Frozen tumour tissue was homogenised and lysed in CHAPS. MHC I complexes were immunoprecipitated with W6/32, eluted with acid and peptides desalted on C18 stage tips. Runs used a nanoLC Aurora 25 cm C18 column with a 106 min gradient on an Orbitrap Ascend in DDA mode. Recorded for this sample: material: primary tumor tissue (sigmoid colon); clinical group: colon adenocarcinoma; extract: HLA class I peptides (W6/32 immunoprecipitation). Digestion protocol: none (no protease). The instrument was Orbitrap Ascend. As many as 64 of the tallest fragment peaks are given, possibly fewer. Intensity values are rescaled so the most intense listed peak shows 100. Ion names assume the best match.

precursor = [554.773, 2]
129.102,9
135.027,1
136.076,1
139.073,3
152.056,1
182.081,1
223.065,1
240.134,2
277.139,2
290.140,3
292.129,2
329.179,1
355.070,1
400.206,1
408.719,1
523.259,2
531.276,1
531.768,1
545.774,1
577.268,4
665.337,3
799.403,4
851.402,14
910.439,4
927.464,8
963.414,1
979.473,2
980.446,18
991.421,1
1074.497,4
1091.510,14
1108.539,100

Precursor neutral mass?
Using (m/z − 1.00728) × 2, the mass is 1107.531 Da.

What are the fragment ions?
182.08 (y1), 665.34 (y5), 851.40 (y7), 980.45 (y8), 329.18 (b3), 799.40 (b7), 400.21 (b7++), 927.46 (b8), 292.13 (y2-H2O), 963.41 (y8-NH3), 240.13 (b2-H2O), 910.44 (b8-NH3), 545.77 (prec-H2O++), 1108.54 (prec), 136.08 (immonium Y)

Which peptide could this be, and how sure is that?
KEADRAQQY (99%)

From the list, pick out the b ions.
b3, b7 and b8.

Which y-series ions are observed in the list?
y1, y5, y7 and y8.

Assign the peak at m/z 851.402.
The ion at m/z 851.402 is y7, corresponding to the last 7 residues (ADRAQQY), charge 1+.